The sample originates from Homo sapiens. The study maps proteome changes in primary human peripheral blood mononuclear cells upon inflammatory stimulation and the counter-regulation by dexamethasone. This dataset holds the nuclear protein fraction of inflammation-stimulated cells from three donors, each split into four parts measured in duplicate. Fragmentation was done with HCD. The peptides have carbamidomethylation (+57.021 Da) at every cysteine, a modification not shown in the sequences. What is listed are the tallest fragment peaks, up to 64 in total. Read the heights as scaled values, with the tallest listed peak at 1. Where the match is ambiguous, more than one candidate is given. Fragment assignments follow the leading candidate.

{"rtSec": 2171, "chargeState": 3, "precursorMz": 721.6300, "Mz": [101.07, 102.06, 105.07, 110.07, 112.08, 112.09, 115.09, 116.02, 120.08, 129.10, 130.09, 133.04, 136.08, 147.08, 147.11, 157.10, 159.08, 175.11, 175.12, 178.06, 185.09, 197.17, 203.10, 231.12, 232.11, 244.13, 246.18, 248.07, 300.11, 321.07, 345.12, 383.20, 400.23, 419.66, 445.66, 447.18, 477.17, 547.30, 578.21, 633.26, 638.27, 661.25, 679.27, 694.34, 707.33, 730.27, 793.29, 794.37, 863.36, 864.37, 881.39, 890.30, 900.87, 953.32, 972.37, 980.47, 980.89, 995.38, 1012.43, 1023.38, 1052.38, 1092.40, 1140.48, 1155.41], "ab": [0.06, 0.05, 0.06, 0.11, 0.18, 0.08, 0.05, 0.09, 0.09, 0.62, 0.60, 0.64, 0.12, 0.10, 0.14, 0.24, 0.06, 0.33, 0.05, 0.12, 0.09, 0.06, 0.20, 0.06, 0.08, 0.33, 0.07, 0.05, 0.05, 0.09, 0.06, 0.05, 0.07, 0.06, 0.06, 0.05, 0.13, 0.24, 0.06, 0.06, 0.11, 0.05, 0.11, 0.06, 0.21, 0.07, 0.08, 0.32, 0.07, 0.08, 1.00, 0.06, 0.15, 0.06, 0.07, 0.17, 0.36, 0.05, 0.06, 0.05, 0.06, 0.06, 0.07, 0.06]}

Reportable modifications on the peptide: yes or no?
No reportable modification.

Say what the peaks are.
147.08 is y1; 244.13 is y2; 400.23 is y3; 547.30 is y4; 707.33 is y5; 794.37 is y6; 881.39 is y7; 980.47 is y8; 900.87 is y14++; 980.89 is y15++; 203.10 is b2; 679.27 is b5; 1023.38 is b8; 383.20 is y3-NH3; 864.37 is y7-NH3; 972.37 is y15-NH3++; 185.09 is b2-H2O; 345.12 is b3-H2O; 661.25 is b5-H2O; 175.11 is a2; 995.38 is a8; 248.07 is internal SC; 321.07 is internal CC; 477.17 is internal CCR; 578.21 is internal TCCR; 101.07 is imm Q; 112.09 is imm R-NH3; 120.08 is imm F; 133.04 is imm C(cam)

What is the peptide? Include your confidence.
TTCCRPSCCVSSCFRPQ
Assignment confidence: 99%

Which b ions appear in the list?
b2, b5 and b8.

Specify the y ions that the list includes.
y1, y2, y3, y4, y5, y6, y7, y8, y14 and y15.

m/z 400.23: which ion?
The signal at m/z 400.23 corresponds to y3, namely the last 3 residues (RPQ), charge 1+.

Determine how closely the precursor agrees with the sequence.
Using the theoretical m/z of 721.6267, one obtains an error of +4.5 ppm.